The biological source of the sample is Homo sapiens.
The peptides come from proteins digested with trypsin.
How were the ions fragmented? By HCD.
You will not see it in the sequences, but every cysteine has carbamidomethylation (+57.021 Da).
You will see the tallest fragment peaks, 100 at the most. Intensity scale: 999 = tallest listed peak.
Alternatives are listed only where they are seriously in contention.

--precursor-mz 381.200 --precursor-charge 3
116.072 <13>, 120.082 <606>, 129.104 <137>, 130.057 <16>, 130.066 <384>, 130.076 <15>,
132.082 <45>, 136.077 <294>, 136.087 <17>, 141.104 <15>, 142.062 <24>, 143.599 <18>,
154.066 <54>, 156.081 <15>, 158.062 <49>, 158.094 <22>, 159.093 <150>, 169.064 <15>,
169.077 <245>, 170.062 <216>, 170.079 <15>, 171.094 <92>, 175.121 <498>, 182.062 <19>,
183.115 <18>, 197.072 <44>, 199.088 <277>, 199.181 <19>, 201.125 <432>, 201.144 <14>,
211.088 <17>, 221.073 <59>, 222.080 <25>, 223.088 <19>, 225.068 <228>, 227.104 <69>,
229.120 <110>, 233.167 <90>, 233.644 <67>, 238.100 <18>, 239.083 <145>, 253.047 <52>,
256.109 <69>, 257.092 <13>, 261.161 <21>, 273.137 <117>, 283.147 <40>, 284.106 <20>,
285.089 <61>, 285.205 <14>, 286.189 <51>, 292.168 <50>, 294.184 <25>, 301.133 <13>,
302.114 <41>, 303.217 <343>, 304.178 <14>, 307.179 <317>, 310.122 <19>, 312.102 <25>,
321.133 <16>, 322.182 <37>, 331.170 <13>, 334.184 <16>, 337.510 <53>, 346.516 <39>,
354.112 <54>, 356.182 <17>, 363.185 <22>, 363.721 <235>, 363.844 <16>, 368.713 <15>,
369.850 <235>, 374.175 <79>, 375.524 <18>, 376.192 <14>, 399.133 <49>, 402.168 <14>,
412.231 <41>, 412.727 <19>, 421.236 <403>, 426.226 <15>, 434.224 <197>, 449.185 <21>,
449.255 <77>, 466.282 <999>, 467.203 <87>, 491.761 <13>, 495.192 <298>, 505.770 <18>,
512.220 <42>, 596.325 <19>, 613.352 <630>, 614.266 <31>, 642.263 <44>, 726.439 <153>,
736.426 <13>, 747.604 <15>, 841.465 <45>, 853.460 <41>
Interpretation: NWDLFYKR (0.99)
Molecular formula: C55H76N14O13
Calculated mass: 1140.5716 Da
Intensity explained: 60%
Protein match: tRNA N(3)-cytidine methyltransferase METTL6 (METTL6, Q8TCB7)
Position in protein: 44-51
Organism: Homo sapiens
Neutral mass: 1140.578 Da
Matched peaks:
120.082  imm(F)
136.077  imm(Y)
143.599  y2-NH3²⁺
158.094  y1-NH3
159.093  imm(W)
175.121  y1
201.125  int DL-CO
229.120  int DL
233.167  int LF-CO
233.644  y3²⁺
261.161  int LF
273.137  a2
284.106  b2-NH3
285.205  y2-H2O
286.189  y2-NH3
292.168  int YK
301.133  b2
302.114  int WD
303.217  y2
307.179  y4²⁺
363.721  y5²⁺
375.524  precursor-NH3³⁺
376.192  int DLF
399.133  b3-NH3
412.231  y6-H2O²⁺
412.727  y6-NH3²⁺
421.236  y6²⁺
449.255  y3-NH3
466.282  y3
512.220  b4-NH3
596.325  y4-NH3
613.352  y4
726.439  y5
841.465  y6